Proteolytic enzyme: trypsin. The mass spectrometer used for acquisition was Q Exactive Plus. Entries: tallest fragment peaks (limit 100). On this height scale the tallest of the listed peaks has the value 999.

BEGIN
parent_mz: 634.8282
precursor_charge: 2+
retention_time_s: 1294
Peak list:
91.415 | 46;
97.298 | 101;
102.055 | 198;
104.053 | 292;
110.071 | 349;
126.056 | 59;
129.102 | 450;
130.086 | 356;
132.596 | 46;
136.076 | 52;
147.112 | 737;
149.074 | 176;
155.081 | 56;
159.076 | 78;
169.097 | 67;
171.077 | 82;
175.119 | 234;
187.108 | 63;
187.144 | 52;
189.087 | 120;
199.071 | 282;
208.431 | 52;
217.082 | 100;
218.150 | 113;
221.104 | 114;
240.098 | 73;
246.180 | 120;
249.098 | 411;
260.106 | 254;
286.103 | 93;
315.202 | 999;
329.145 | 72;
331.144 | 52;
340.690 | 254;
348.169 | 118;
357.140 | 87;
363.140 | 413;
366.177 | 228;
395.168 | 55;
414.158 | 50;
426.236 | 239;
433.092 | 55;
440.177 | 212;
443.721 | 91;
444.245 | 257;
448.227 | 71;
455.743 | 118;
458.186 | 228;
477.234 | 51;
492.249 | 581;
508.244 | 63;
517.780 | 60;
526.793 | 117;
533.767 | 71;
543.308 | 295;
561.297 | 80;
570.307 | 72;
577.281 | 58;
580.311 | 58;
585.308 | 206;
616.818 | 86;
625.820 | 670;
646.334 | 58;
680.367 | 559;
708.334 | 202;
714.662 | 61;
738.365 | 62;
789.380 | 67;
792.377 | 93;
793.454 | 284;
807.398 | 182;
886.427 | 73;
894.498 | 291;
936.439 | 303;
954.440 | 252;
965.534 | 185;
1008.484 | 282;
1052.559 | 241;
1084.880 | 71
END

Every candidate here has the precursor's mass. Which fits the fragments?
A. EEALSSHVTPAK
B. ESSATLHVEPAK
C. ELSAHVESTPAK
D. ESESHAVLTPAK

B

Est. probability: 99%
Identified fragments: 102.055 is a1, 110.071 is immonium H, 129.102 is y1-H2O, 130.086 is y1-NH3, 147.112 is y1, 159.076 is SA internal, 169.097 is PA internal, 189.087 is a2, 199.071 is b2-H2O, 217.082 is b2, 218.150 is y2, 286.103 is b3-H2O, 315.202 is y3, 340.690 is y6++, 357.140 is b4-H2O, 366.177 is HVE internal, 426.236 is y4-H2O, 444.245 is y4, 458.186 is b5-H2O, 517.780 is y10-H2O++, 526.793 is y10++, 543.308 is y5, 561.297 is y11-H2O++, 570.307 is y11++, 625.820 is precursor-H2O++, 680.367 is y6, 708.334 is b7-H2O, 793.454 is y7, 807.398 is b8-H2O, 894.498 is y8, 936.439 is b9-H2O, 954.440 is b9, 965.534 is y9, 1052.559 is y10